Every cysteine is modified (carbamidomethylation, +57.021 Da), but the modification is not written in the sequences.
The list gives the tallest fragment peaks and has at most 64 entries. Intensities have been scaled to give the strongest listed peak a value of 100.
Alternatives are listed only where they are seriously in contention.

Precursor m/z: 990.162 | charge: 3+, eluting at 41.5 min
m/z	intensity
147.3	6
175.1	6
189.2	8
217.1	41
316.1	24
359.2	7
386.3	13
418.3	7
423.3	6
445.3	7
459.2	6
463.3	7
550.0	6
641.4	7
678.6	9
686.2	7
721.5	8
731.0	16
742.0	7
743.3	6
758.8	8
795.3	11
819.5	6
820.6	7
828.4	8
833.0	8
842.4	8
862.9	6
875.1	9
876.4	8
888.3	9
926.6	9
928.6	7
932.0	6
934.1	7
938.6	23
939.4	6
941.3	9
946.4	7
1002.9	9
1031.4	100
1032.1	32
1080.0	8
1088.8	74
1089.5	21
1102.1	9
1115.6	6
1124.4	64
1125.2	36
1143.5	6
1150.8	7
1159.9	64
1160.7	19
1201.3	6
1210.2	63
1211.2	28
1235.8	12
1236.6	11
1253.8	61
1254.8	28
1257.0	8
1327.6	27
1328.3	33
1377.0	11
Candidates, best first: {"SEVFSTAADGQTSVEINVLQGEREFVR": 0.99}
Formula: C127H202N36O46; Theoretical neutral mass: 2967.4574 Da; Explained intensity: 58%; Bond coverage: 14 of 26; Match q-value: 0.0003; Order not shown by the fragments: S1-E2, S5-T6, E15-G21, E22-V26
Annotated peaks:
y(18) 2+: 1031.4
y(19) 2+: 1088.8
y(20) 2+: 1124.4
y(21) 2+: 1159.9
y(22) 2+ or b(23) 2+: 1210.2
y(23) 2+: 1253.8
b(2): 217.1
y(24) 2+: 1327.6
b(3): 316.1
y(16) 2+: 938.6
y(25) 2+: 1377.0
y(13) 2+: 795.3
y(15) 2+: 888.3
y(17) 2+: 1002.9
y(19)-NH3 2+ or y(19)-H2O 2+: 1080.0
a(2): 189.2
b(4): 463.3
b(4)-H2O: 445.3
y(21)-H2O 2+: 1150.8
y(6) 2+: 418.3
b(13) 2+: 641.4
y(1): 175.1

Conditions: The origin of the sample is Arabidopsis thaliana. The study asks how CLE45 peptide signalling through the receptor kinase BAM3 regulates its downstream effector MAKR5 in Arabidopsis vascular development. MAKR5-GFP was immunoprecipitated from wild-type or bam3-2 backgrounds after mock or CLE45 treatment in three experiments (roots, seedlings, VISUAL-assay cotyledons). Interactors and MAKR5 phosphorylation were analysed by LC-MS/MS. Conditions of this sample: treatment: CLE45 peptide; material: seedlings; dose: 20 nM; time: 2 h treatment; extract: anti-GFP immunoprecipitate, MAKR5 gel band 60-100 kDa. The peptides result from digestion with trypsin. The instrument was Orbitrap Fusion. The fragment scans are low resolution (about ±0.5 m/z).